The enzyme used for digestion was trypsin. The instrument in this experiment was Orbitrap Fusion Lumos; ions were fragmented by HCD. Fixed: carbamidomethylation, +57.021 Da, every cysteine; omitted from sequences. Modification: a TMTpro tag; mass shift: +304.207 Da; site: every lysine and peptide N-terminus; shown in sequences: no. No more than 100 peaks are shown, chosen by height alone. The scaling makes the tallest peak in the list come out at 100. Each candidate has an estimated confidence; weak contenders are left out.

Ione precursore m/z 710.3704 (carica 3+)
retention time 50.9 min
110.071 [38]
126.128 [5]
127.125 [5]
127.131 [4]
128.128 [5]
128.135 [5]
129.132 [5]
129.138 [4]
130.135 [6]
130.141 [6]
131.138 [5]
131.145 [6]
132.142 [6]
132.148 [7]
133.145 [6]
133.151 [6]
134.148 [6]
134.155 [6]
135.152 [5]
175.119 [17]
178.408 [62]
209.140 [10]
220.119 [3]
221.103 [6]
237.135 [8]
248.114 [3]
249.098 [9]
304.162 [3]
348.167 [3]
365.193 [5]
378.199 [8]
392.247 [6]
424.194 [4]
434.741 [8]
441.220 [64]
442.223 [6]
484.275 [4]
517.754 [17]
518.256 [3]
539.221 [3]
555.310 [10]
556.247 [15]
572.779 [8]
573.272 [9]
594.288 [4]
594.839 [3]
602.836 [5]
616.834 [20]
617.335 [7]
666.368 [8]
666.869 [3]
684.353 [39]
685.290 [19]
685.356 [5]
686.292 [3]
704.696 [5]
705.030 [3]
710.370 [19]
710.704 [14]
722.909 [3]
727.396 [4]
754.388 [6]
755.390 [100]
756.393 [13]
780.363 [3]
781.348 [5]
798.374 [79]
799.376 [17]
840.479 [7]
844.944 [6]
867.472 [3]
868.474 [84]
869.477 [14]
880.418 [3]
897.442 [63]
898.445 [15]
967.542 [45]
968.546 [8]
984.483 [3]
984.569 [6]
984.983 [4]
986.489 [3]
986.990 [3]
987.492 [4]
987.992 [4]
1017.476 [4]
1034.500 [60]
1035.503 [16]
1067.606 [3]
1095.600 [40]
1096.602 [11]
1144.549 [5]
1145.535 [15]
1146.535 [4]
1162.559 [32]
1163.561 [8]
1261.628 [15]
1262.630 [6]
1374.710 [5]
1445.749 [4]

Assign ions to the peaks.
175.119 y1 +R; 304.162 y2 +E; 441.220 y3 +H; 556.247 y4 +D; 685.290 y5 +E; 798.374 y6 +I; 897.442 y7 +V; 1034.500 y8 +H; 517.754 y8^2; 1162.559 y9 +Q; 1261.628 y10 +V; 1374.710 y11 +L; 1445.749 y12 +A; 392.247 b1 +S; 555.310 b2 +Y; 684.353 b3 +E; 755.390 b4 +A; 868.474 b5 +L; 967.542 b6 +V; 1095.600 b7 +Q; 616.834 b8^2 +H; 666.368 b9^2 +V; 722.909 b10^2 +I; 844.944 b12^2 +ED; 424.194 y3-NH3; 539.221 y4-NH3; 780.363 y6-H2O; 781.348 y6-NH3; 880.418 y7-NH3; 1017.476 y8-NH3; 1144.549 y9-H2O; 1145.535 y9-NH3; 572.779 y9-H2O^2; 573.272 y9-NH3^2; 727.396 a4; 840.479 a5; 1067.606 a7; 704.696 parent-NH3^3; 710.370 parent^3; 209.140 int HV-CO; 237.135 int HV; 365.193 int VQH; 110.071 H immonium; 126.128 tag reporter; 127.125 tag reporter; 127.131 tag reporter; 128.128 tag reporter; 128.135 tag reporter; 129.132 tag reporter; 129.138 tag reporter; 130.135 tag reporter; 130.141 tag reporter; 131.138 tag reporter; 131.145 tag reporter; 132.142 tag reporter; 132.148 tag reporter; 133.145 tag reporter; 133.151 tag reporter; 134.148 tag reporter; 134.155 tag reporter; 135.152 tag reporter; 442.223 y3 13C; 518.256 y8^2 13C; 617.335 b8^2 13C; 666.869 b9^2 13C; 685.356 b3 13C; 686.292 y5 13C; 705.030 parent-NH3^3 13C; 710.704 parent^3 13C; 756.393 b4 13C; 799.376 y6 13C; 869.477 b5 13C; 898.445 y7 13C; 968.546 b6 13C; 1035.503 y8 13C; 1096.602 b7 13C; 1146.535 y9-NH3 13C; 1163.561 y9 13C; 1262.630 y10 13C

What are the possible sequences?
SYEALVQHVIEDHER - 99%

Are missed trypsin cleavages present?
None were missed.

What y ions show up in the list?
y1, y2, y3, y4, y5, y6, y7, y8, y9, y10, y11 and y12.

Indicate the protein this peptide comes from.
Activity-dependent neuroprotector homeobox protein (ADNP, Q9H2P0), residues 232 to 246.